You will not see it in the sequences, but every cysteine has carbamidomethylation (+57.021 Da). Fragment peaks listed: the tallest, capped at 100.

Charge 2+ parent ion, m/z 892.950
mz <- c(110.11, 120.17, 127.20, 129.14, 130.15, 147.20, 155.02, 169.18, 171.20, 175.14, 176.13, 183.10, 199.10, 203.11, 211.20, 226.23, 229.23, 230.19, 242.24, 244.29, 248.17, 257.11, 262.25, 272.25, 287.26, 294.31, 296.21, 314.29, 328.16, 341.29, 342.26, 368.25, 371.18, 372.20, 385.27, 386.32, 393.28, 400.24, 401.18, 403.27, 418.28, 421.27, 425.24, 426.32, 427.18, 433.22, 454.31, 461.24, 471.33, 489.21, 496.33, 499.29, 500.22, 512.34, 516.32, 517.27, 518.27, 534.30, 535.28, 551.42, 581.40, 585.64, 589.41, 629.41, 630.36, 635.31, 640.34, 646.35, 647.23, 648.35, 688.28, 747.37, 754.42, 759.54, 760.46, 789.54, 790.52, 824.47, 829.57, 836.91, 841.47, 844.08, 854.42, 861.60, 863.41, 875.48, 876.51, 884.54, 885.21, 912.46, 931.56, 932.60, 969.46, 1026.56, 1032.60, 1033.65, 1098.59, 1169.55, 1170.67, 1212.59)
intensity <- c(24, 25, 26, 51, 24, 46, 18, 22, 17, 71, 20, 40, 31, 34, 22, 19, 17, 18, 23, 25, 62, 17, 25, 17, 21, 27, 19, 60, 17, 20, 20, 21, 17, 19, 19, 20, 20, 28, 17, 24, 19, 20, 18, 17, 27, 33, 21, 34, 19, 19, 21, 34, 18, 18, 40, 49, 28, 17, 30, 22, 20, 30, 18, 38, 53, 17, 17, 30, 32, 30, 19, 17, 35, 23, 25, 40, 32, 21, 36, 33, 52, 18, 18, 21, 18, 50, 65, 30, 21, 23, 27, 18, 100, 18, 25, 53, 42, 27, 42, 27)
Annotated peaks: {"110.11": "imm H", "129.14": "y1-H2O", "147.20": "y1", "175.14": "a2", "203.11": "b2", "230.19": "y2-H2O", "248.17": "y2", "400.24": "b5-H2O", "418.28": "b5", "461.24": "y4", "489.21": "a6", "499.29": "b6-H2O", "517.27": "b6", "518.27": "y5", "585.64": "y12++", "589.41": "y6", "646.35": "y7", "759.54": "y8", "854.42": "b9", "931.56": "y10", "932.60": "y10 M+1", "1026.56": "b11", "1032.60": "y11", "1169.55": "y12"}
Sequences that fit:
* AMAGSVVHTGDIGAGNVTK (very strong, 99%)
Molecular formula: C74H125N23O26S | Monoisotopic mass: 1783.8887 Da | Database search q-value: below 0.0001 | Precursor neutral mass: 1783.885 Da | Stretches of unproven order: A1-M2, A3-S5, G10-D11, N16-V17

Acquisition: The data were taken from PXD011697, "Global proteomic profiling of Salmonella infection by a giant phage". Recorded for this sample: organism: Salmonella enterica serovar Typhimurium; material: cells; medium: M9CA medium with glucose. The proteins underwent trypsin digestion. The measurements were made on Orbitrap Fusion Lumos. The fragment scans are low resolution (about ±0.5 m/z).